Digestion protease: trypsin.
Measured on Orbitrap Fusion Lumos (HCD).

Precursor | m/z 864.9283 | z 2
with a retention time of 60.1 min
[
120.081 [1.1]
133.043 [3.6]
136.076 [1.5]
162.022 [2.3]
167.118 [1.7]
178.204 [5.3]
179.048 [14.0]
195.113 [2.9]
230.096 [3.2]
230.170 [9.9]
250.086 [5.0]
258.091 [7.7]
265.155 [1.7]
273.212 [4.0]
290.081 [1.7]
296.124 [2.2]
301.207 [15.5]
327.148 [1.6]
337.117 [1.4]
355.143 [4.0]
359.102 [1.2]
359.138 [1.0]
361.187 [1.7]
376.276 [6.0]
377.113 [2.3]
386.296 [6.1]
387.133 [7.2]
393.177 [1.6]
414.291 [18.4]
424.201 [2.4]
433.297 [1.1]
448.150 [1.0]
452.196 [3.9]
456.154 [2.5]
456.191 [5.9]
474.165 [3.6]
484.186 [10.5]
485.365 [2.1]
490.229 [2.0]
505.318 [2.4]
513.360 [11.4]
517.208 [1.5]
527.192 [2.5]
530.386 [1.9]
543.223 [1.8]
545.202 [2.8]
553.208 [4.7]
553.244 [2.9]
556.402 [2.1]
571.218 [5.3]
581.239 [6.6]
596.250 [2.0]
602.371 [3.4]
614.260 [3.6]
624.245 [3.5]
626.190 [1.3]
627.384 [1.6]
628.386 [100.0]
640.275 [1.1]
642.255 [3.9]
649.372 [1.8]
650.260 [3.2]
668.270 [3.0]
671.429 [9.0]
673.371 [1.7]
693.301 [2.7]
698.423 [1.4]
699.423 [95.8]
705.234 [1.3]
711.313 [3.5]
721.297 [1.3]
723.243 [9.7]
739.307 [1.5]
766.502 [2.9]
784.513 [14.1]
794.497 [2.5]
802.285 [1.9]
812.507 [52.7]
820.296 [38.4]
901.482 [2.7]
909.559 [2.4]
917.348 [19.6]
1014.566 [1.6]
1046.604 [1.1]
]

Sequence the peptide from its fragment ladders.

The precursor m/z of 864.9283 at charge 2+ translates to a neutral mass of 1727.842 Da.

y ions in order from the C-terminus, measured from water plus a proton (19.018):
y1 179.048: +160.030 = C(+57.02)
y2 250.086: +71.038 = A
y3 337.117: +87.031 = S
y5 626.190: +289.073 = a gap consistent with C(+57.02) + E
y6 723.243: +97.053 = P
y7 820.296: +97.053 = P
y8 917.348: +97.052 = P
The last y ion falls 811.50 short of MH+, which corresponds to a gap, left open

b-ion ladder, read starting at the N-terminus, from a single proton (1.007):
b1 301.207: +300.200 = A with the terminal +229.16
b2 414.291: +113.084 = L/I
b3 513.360: +99.069 = V
b4 628.386: +115.026 = D
b5 699.423: +71.037 = A
b6 812.507: +113.084 = L/I
b7 909.559: +97.052 = P

What the steps support is [+229.1629]-ALVDALPPP(289.073 Da)SAC[+57.0215]; they leave the rest open. L = Leu or Ile.

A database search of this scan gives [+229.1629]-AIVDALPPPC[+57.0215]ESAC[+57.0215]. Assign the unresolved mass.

C[+57.0215]E weighs 289.073, for the gap of 289.073.
Whole peptide: calculated 1727.843 Da, measured 1727.842.

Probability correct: 0.99
Labelled peaks: immonium C(cam) at 133.043, internal PP-CO at 167.118, y1 at 179.048, internal PP at 195.113, internal PC[+57.0215]-CO at 230.096, intact tag at 230.170, y2 at 250.086, internal PC[+57.0215] at 258.091, a1 at 273.212, internal C[+57.0215]E at 290.081, b1 at 301.207, y3 at 337.117, internal PPC[+57.0215] at 355.143, internal C[+57.0215]ES-H2O at 359.102, internal C[+57.0215]ES at 377.113, a2 at 386.296, internal PC[+57.0215]E at 387.133, b2 at 414.291, y4-H2O at 448.150, internal PPPC[+57.0215] at 452.196, internal PC[+57.0215]ES at 474.165, internal PPC[+57.0215]E at 484.186, a3 at 485.365, b3 at 513.360, internal PC[+57.0215]ESA at 545.202, internal PPC[+57.0215]ES at 571.218, internal PPPC[+57.0215]E at 581.239, y5 at 626.190, b4 at 628.386, internal PPC[+57.0215]ESA at 642.255, internal PPPC[+57.0215]ES at 668.270, a5 at 671.429, b5 at 699.423, y6-H2O at 705.234, y6 at 723.243, a6 at 784.513, b6-H2O at 794.497, y7-H2O at 802.285, b6 at 812.507, y7 at 820.296, b7 at 909.559, y8 at 917.348